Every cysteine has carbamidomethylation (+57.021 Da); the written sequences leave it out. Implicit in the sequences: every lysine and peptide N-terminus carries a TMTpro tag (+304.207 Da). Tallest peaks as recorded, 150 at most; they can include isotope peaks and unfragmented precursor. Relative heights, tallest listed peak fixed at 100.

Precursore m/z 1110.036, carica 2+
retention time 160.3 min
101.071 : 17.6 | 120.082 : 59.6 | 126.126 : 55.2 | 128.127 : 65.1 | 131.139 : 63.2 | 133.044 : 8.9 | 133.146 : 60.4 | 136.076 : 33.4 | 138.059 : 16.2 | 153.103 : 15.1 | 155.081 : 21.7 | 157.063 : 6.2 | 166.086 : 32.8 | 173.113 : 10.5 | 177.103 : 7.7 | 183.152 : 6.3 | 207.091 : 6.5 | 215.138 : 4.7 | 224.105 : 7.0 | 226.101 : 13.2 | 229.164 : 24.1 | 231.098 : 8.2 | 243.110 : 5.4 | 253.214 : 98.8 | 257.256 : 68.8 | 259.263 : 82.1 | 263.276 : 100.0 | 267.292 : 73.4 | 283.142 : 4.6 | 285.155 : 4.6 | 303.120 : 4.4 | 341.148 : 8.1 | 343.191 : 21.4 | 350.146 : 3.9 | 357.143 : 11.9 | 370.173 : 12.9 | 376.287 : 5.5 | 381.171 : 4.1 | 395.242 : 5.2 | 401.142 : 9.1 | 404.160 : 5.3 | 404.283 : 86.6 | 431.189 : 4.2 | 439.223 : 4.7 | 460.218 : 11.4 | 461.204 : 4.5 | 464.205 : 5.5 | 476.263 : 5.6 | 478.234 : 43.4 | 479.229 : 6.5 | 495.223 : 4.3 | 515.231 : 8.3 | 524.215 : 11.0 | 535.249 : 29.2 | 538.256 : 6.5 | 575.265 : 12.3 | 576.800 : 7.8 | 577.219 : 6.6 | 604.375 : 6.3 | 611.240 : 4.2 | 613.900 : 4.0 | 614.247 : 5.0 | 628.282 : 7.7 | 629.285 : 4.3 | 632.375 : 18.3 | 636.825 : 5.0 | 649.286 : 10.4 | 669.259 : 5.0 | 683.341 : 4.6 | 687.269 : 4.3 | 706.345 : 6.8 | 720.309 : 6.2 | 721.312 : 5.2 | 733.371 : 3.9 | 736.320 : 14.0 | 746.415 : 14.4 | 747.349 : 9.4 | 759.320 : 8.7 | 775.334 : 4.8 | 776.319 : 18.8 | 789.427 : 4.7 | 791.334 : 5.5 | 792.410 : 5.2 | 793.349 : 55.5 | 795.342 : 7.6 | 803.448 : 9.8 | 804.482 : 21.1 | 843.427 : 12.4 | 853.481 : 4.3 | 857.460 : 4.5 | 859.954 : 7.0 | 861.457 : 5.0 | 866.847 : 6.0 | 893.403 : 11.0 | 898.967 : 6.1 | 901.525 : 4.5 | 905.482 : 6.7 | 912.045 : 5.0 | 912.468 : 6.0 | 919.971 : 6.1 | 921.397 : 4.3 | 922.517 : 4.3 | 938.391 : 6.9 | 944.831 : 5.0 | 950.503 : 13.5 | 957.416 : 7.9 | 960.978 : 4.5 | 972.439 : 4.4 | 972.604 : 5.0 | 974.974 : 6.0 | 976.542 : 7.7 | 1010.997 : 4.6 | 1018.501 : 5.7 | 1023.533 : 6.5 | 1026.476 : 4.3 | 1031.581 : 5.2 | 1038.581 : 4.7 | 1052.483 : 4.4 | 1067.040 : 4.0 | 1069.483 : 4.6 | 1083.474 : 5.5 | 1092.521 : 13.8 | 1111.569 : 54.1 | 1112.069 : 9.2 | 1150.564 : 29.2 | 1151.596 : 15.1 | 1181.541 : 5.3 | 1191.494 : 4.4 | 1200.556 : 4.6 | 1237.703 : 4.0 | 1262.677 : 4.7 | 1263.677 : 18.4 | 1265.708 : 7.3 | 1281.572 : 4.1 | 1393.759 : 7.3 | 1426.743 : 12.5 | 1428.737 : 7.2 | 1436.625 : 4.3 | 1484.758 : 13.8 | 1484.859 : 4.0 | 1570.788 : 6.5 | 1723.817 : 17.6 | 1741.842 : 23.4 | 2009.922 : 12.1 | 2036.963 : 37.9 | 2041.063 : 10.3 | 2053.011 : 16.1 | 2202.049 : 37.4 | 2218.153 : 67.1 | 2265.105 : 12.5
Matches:
  VPMNGFAELYGSNGPQSF: near certain
Mods: only the fixed ones
Formula: C94[13C]7H148N22[15N]2O30S
Monoisotopic mass: 2218.0689 Da
Matched intensity: 40%
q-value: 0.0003
Measured neutral mass: 2218.057 Da
Termini: one end was not made by the enzyme
Residues whose order the peaks leave open: P2-M3, A7-E8, Q16-S17
Identified fragments: 166.09 y1, 381.17 y3, 478.23 y4, 535.25 y5, 649.29 y6, 736.32 y7, 793.35 y8, 1069.48 y10, 404.28 b1, 632.38 b3, 746.42 b4, 803.45 b5, 950.50 b6, 1150.56 b8, 1263.68 b9, 1426.74 b10, 1570.79 b12, 1741.84 b14, 460.22 y4-H2O, 461.20 y4-NH3, 775.33 y8-H2O, 776.32 y8-NH3, 938.39 y9-H2O, 1052.48 y10-NH3, 1723.82 b14-H2O, 2036.96 b17-NH3, 376.29 a1, 604.38 a3, 922.52 a6, 283.14 GPQ internal, 370.17 GPQS internal, 101.07 Q immonium, 120.08 F immonium, 136.08 Y immonium, 126.13 reporter ion, 128.13 reporter ion, 131.14 reporter ion, 133.15 reporter ion

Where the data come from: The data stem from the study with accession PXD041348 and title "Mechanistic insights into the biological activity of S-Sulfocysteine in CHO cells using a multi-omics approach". Sampled organism(s): Cricetulus griseus. Experimental condition: run type: fraction series; strain: CHO-K1 GS; material: cells; extract: tryptic peptides, high pH reversed-phase fraction; fraction: fraction 3. Digestion enzyme: trypsin. Recorded on timsTOF Pro.